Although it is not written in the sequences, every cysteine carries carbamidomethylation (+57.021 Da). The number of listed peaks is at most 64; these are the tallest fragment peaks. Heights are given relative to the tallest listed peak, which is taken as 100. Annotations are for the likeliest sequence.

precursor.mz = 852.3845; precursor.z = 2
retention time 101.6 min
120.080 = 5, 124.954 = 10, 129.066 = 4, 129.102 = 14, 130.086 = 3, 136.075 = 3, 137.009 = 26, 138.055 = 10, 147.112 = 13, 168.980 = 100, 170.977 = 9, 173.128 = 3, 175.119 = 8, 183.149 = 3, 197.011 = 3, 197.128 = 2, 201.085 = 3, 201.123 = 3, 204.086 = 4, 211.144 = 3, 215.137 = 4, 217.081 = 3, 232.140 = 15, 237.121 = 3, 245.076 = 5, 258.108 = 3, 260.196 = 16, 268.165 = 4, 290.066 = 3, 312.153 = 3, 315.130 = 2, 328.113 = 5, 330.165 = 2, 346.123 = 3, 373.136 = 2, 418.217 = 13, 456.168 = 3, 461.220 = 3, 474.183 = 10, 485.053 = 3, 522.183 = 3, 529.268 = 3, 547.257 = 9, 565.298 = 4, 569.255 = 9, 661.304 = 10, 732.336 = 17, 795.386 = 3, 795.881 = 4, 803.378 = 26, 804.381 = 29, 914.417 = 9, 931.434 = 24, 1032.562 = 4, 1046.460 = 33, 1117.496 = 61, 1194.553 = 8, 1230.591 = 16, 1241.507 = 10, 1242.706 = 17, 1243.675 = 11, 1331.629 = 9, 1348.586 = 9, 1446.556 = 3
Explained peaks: {"175.119": "y1", "232.140": "y2", "418.217": "y3", "547.257": "y4", "661.304": "y5", "732.336": "y6", "803.378": "y7", "931.434": "y8", "1046.460": "y9", "1117.496": "y10", "1230.591": "y11", "1331.629": "y12", "129.066": "b2", "258.108": "b3", "373.136": "b4", "474.183": "b5", "914.417": "y8-NH3", "456.168": "b5-H2O", "569.255": "b6-H2O", "197.128": "int(TL-H2O)", "201.085": "int(AE)", "215.137": "int(TL)", "217.081": "int(DT)", "245.076": "int(ED)", "312.153": "int(DTL-H2O)", "315.130": "int(ADQ)", "328.113": "int(EDT-H2O)", "330.165": "int(DTL)", "346.123": "int(EDT)"}
Possible identities:
1. GAEDTLADQAANEWGR (0.99)
Modified residues: none
Calculated mass: 1702.7547 Da
Mass error: -0.1 ppm
Backbone bonds with an ion: 14 of 15
Residues whose order the peaks leave open: G1-A2

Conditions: Species in the dataset: Macaca mulatta and Rattus norvegicus. The sample: material: dorsolateral prefrontal cortex; time: 25.3 years of age; age group: aged; extract: heat-stable fraction, total lysate (unenriched). Cleavage enzyme: trypsin. MS instrument: Q Exactive.